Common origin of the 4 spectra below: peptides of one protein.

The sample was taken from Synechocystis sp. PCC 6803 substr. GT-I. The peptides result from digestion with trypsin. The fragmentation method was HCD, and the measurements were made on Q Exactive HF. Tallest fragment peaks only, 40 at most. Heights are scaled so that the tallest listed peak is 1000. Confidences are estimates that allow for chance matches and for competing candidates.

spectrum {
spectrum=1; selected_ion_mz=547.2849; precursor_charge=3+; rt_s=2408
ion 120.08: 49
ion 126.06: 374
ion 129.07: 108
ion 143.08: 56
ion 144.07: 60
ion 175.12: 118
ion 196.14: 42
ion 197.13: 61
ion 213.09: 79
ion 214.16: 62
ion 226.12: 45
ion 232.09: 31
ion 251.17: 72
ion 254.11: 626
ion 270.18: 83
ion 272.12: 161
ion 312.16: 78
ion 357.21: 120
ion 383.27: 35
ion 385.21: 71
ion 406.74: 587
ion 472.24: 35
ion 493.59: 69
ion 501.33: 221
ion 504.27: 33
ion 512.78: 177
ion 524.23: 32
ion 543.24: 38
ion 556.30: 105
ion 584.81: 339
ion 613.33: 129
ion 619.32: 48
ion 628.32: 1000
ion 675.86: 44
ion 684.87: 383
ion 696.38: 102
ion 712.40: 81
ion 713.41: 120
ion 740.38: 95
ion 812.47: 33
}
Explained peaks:
mz,ion
144.07,b1
175.12,y1
197.13,VP internal
213.09,PD internal
232.09,SGS internal
251.17,y4++
254.11,b2-H2O
272.12,b2
312.16,PDV internal
357.21,y6++
385.21,b3
406.74,y7++
472.24,b4
501.33,y4
504.27,y9-NH3++
512.78,y9++
524.23,PDVPD internal
556.30,y10++
584.81,y11++
619.32,y12-H2O++
628.32,y12++
675.86,y13-H2O++
684.87,y13++
696.38,y6-NH3
713.41,y6
740.38,y14-NH3++
812.47,y7
Top candidate: [Acetyl]-TQISGSPDVPDLGRR
Confidence: firm, 99%
Further peaks fit a co-eluting peptide: GVLLVGPPGTGK, charge 2, m/z 547.83; its peaks: b3 270.18, b4 383.27, y7 613.33, y8 712.40

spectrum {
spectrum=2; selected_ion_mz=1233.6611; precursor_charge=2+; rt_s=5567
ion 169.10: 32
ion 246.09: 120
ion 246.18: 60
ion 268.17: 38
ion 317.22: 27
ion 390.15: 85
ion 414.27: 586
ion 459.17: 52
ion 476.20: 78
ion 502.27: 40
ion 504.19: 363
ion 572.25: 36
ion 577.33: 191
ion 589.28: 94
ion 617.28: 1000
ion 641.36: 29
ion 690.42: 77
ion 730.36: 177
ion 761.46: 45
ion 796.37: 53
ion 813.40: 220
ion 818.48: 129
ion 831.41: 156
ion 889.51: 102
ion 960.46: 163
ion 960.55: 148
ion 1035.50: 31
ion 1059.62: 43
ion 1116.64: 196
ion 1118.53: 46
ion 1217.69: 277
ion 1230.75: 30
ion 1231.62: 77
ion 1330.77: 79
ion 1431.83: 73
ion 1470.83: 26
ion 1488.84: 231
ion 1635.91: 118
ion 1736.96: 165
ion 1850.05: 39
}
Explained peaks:
mz,ion
169.10,PA internal
246.09,MN internal
246.18,y2
268.17,PAV internal
317.22,y3
390.15,b3
414.27,y4
476.20,a4
504.19,b4
577.33,y5
589.28,a5
617.28,b5
690.42,y6
730.36,b6
761.46,y7
813.40,b7-H2O
818.48,y8
831.41,b7
889.51,y9
960.46,b8-H2O
960.55,y10
1035.50,b9
1059.62,y11
1116.64,y12
1118.53,b10-H2O
1217.69,y13
1231.62,b11-H2O
1330.77,y14
1431.83,y15
1470.83,y16-H2O
1488.84,y16
1635.91,y17
1736.96,y18
1850.05,y19
Top candidate: [Gln->pyro-Glu]-QFMNLLTFGTITGVAAGALYPAVK
Confidence: firm, 99%

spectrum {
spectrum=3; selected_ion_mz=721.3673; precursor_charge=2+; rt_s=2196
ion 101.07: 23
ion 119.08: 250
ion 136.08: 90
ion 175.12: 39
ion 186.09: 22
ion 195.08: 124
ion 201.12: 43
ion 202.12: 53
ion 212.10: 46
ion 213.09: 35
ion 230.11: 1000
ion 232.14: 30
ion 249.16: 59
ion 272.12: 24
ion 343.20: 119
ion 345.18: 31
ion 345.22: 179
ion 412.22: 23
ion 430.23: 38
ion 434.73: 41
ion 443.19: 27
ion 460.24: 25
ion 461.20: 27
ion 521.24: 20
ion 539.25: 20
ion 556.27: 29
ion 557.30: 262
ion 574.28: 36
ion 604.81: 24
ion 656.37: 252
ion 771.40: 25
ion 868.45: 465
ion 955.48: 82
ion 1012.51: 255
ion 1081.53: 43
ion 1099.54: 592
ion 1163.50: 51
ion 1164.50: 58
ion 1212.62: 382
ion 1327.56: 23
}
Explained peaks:
mz,ion
101.07,Q immonium
175.12,y1
201.12,IS internal
202.12,a2
212.10,b2-H2O
213.09,b2-NH3
230.11,b2
232.14,y2
343.20,b3
345.18,ISGS internal
345.22,y3
412.22,b4-H2O
430.23,b4
434.73,y8++
556.27,b6-H2O
557.30,y5
574.28,b6
656.37,y6
771.40,y7
868.45,y8
955.48,y9
1012.51,y10
1081.53,y11-H2O
1099.54,y11
1212.62,y12
Top candidate: TQISGSPDVPDLGR
Confidence: firm, 99%

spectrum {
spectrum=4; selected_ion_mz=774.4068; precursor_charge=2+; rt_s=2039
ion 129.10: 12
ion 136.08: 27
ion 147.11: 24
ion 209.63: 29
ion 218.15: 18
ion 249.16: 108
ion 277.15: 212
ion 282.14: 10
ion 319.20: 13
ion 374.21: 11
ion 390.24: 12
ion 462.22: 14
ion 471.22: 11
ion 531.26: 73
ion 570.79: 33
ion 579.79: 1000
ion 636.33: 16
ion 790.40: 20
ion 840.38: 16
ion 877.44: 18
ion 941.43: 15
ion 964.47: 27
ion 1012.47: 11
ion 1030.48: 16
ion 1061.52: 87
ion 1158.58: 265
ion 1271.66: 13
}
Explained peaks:
mz,ion
129.10,y1-H2O
136.08,Y immonium
147.11,y1
218.15,y2
249.16,a2
277.15,b2
282.14,PPS internal
319.20,y3
390.24,b3
531.26,y13++
570.79,y14-H2O++
579.79,y14++
636.33,y15++
790.40,y10
877.44,y11
964.47,y12
1061.52,y13
1158.58,y14
1271.66,y15
Top candidate: YLIPPSSGGSGGGVTAK
Confidence: firm, 99%

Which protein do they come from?
Cytochrome b6-f complex iron-sulfur subunit 2 (petC2, P26290).

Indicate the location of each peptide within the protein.
TQISGSPDVPDLGR (2-15), TQISGSPDVPDLGRR (2-16), QFMNLLTFGTITGVAAGALYPAVK (17-40), YLIPPSSGGSGGGVTAK (41-57).

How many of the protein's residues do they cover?
Sequence coverage is 31% (56 of 180 residues).